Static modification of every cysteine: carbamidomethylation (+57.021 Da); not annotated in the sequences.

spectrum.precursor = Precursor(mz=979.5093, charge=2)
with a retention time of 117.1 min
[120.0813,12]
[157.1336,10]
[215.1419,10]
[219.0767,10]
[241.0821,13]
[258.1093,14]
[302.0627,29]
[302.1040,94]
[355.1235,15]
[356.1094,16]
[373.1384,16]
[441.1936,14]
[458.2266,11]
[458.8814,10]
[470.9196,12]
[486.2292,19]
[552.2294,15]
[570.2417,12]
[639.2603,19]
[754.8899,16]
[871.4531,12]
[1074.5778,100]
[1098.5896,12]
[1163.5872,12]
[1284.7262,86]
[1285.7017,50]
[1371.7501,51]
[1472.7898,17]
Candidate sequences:
1. QEDLTSPLPGW[Dioxidation]IIESLK - 35%
Precursor neutral mass: 1957.004 Da
Interpreted peaks: 241.08 -> b2-NH3+, 258.11 -> b2+, 355.12 -> b3-H2O+, 356.11 -> b3-NH3+, 373.14 -> b3+, 570.24 -> b5-NH3+, 1074.58 -> y9+, 1284.73 -> y11+, 1371.75 -> y12+, 1472.79 -> y13+

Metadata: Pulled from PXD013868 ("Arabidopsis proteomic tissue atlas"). Sample: Arabidopsis thaliana. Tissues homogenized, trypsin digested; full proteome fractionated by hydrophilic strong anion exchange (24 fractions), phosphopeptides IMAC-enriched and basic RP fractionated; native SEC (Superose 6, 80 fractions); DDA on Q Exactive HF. For digestion, trypsin was used. Precursors were fragmented using HCD; instrument: Q Exactive HF.